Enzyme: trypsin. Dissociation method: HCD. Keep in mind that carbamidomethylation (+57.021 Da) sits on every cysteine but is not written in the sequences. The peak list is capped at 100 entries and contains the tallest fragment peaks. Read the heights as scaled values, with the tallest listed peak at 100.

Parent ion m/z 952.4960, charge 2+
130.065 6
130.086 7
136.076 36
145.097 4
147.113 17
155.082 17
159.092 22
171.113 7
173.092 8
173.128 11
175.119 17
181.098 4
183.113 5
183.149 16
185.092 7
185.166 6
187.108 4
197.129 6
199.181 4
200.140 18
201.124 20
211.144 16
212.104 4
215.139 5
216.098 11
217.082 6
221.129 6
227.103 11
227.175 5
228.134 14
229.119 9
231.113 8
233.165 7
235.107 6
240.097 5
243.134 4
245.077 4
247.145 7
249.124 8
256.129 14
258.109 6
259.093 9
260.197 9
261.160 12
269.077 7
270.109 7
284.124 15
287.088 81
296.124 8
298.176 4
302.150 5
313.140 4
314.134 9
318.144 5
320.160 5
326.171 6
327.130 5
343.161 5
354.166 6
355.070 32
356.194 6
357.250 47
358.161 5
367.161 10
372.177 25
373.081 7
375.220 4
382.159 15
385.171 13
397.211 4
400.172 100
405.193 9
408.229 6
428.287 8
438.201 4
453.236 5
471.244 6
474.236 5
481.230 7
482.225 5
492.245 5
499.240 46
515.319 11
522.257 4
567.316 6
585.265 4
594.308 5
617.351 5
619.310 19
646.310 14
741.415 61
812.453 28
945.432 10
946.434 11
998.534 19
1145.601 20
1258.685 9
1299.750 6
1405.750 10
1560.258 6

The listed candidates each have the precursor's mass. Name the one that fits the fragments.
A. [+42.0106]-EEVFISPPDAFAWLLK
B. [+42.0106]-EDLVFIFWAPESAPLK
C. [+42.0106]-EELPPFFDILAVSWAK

The answer is B.

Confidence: 0.99
Fragment matches:
* 147.113 = y1
* 260.197 = y2
* 357.250 = y3
* 428.287 = y4
* 515.319 = y5
* 741.415 = y7
* 812.453 = y8
* 998.534 = y9
* 1145.601 = y10
* 1258.685 = y11
* 1405.750 = y12
* 287.088 = b2
* 400.172 = b3
* 499.240 = b4
* 646.310 = b5
* 130.086 = y1-17
* 269.077 = b2-18
* 382.159 = b3-18
* 481.230 = b4-18
* 259.093 = a2
* 372.177 = a3
* 471.244 = a4
* 183.149 = int(PL-28)
* 201.124 = int(DL-28)
* 211.144 = int(PL)
* 217.082 = int(ES)
* 227.103 = int(PE)
* 229.119 = int(DL)
* 233.165 = int(FI-28)
* 247.145 = int(VF)
* 256.129 = int(SAP)
* 261.160 = int(FI)
* 296.124 = int(PES-18)
* 314.134 = int(PES)
* 385.171 = int(APES)
* 405.193 = int(FWA)
* 408.229 = int(FIF)
* 482.225 = int(PESAP)
* 594.308 = int(FIFW)
* 159.092 = immonium W